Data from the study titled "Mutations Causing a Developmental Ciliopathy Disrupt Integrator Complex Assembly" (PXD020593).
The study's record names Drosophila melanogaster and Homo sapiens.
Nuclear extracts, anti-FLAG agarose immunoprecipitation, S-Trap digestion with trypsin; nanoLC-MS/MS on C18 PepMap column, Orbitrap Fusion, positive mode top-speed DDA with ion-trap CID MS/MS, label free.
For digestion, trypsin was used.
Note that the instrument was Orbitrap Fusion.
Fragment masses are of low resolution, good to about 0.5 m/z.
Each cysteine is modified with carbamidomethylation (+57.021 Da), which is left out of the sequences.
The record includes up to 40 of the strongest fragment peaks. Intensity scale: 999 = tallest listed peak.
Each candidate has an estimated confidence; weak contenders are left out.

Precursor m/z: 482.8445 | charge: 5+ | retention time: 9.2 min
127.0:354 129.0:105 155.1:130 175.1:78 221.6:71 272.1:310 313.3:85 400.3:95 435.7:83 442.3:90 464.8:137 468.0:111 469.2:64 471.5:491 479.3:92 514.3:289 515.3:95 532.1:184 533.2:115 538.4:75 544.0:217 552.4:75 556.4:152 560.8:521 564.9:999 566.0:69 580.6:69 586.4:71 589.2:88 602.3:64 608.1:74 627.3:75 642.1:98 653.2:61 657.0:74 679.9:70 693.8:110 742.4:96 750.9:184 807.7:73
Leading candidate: GPMRPNQGYRPQSANNQNKPR (very high, 99%)
Elemental formula: C99H160N38O31S; Precursor error: +1.2 ppm; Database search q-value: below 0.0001; Species: Drosophila melanogaster; Order not fixed by the main ion series: G1-P2, M3-R4, P5-N6, G8-R10, P11-S13, N15-Q17
Annotation: y1 at 175.1, y2 at 272.1, y3 at 400.3, y4 at 514.3, y7(2+) at 435.7, y8(2+) at 471.5, y11(2+) at 627.3, y14(3+) at 544.0, y17(3+) at 657.0, b2 at 155.1, b4 at 442.3, b4(2+) at 221.6, b6 at 653.2, a2 at 127.0, precursor-H2O(5+) at 479.3, y4 isotope at 515.3